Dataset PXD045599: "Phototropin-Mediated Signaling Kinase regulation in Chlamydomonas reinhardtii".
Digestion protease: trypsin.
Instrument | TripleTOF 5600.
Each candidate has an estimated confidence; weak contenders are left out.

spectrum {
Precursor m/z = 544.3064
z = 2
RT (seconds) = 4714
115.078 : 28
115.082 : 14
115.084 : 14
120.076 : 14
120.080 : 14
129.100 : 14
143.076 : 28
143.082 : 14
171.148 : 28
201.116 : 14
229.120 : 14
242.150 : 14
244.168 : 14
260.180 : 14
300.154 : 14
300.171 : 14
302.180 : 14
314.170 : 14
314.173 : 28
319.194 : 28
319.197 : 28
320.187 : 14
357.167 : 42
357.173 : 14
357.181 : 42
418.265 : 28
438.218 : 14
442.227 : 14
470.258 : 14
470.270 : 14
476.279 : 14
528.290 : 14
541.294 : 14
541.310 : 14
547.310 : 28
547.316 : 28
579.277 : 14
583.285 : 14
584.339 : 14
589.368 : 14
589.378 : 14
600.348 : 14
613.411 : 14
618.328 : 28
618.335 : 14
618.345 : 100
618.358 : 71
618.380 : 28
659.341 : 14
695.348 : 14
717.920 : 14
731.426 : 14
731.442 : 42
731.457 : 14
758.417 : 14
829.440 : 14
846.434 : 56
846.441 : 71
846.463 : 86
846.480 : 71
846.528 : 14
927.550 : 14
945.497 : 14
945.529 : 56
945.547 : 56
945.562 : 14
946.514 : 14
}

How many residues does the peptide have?
A total of 10 residues.

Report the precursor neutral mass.
1086.598 Da, i.e. (m/z − 1.00728) × 2.

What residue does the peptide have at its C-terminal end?
Lysine (K)

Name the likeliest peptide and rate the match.
(+43.01)-VVDLAEVTAK (confidence 85%)

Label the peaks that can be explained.
b1 at 143.082; b2 at 242.150; int(DLA) at 300.154; int(LAE) at 314.170; y3 at 319.197; b3 at 357.181; y4 at 418.265; b4 at 470.258; b5 at 541.294; y5 at 547.310; y6 at 618.345; y7 at 731.426; y8-NH3 at 829.440; y8 at 846.463; y9 at 945.529

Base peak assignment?
m/z 618.345: y6, the last 6 residues (AEVTAK), charge 1+.